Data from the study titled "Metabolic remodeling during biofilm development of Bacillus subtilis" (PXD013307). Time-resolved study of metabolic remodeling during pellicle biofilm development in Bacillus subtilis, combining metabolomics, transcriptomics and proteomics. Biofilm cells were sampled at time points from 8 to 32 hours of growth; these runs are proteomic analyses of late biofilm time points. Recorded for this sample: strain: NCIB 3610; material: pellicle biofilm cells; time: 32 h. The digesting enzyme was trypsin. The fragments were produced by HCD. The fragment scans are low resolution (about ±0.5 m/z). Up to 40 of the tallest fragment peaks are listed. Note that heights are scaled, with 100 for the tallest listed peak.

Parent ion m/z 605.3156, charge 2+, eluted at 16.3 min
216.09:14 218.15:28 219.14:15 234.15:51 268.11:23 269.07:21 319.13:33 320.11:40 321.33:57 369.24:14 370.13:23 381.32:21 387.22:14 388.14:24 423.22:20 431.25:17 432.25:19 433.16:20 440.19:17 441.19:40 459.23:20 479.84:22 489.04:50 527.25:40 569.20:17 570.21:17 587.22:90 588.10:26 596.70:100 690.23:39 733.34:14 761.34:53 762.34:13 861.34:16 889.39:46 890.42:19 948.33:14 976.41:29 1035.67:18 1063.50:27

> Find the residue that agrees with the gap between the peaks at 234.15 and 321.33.
A gap of 87.18 fits serine (S), residue mass 87.03.

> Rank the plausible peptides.
RIQEYAQSSK
Chance of being right: 99%
Other contenders: none in contention

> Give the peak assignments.
m/z 216.09: y2-H2O
m/z 234.15: y2
m/z 321.33: y3
m/z 370.13: a3
m/z 381.32: b6 2+ or b3-NH3
m/z 431.25: y4-H2O
m/z 432.25: y4-NH3
m/z 527.25: b4
m/z 596.70: precursor-H2O 2+
m/z 690.23: b5
m/z 733.34: a6
m/z 761.34: b6
m/z 762.34: b6 M+1
m/z 889.39: b7
m/z 890.42: b7 M+1
m/z 976.41: b8
m/z 1063.50: b9

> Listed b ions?
b4, b5, b6, b7, b8 and b9.

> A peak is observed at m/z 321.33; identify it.
m/z 321.33 is assigned as y3, that is, the last 3 residues (SSK), charge 1+.

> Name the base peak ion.
The signal at m/z 596.70 is annotated precursor-H2O 2+: the whole peptide after loss of water.